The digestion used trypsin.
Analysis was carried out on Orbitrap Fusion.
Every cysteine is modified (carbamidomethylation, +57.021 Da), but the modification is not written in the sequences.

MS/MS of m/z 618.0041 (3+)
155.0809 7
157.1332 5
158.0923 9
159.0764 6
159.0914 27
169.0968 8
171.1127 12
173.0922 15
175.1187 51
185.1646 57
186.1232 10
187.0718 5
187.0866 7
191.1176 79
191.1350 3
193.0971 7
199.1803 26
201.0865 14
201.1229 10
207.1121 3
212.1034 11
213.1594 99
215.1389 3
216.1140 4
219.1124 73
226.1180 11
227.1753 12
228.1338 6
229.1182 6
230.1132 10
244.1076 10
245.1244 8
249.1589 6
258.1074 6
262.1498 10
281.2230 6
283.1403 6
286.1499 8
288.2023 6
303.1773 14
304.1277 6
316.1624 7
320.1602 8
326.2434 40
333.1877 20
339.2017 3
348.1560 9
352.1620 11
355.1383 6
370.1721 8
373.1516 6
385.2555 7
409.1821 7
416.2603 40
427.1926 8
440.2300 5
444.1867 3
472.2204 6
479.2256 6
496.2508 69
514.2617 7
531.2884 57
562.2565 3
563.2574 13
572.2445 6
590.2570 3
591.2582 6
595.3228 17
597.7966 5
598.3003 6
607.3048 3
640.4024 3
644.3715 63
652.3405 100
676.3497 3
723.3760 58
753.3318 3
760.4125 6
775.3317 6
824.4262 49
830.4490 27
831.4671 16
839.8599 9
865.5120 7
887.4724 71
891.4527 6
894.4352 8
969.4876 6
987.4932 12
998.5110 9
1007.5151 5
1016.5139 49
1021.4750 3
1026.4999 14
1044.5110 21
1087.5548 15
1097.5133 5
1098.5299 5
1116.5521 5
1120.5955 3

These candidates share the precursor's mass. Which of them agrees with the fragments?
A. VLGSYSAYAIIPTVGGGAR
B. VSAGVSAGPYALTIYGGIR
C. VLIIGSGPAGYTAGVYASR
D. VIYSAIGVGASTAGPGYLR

C
How many b and y ions does each candidate match? 4 for A, 2 for B, 14 for C and 4 for D.

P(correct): 99%
Peak identities:
155.0809  GP internal
158.0923  y1-NH3+
159.0764  AS internal
169.0968  PA internal
171.1127  IG internal
173.0922  TA internal
175.1187  y1+
185.1646  a2+
199.1803  LI-CO internal
212.1034  TAG-H2O internal
213.1594  b2+
226.1180  GPA internal
227.1753  LI internal
228.1338  AGV internal
230.1132  TAG internal
245.1244  y2-NH3+
262.1498  y2+
283.1403  GPAG internal
316.1624  y3-NH3+
320.1602  GVY internal
326.2434  b3+
333.1877  y3+
479.2256  y4-NH3+
496.2508  y4+
595.3228  y5+
597.7966  y12-H2O++
598.3003  y12-H2O++ isotope
640.4024  b7+
652.3405  y6+
723.3760  y7+
824.4262  y8+
865.5120  b10+
987.4932  y9+
1026.4999  y10-H2O+
1044.5110  y10+
1098.5299  y11-NH3+
Another precursor seems to contribute: FAEGWIDIQR, 2+, precursor 617.81. Ions: b2+ 219.1124, y2+ 303.1773, b3+ 348.1560, y3+ 416.2603, y4+ 531.2884, b5+ 591.2582, y5+ 644.3715, y6+ 830.4490, y7+ 887.4724, y8+ 1016.5139, y9+ 1087.5548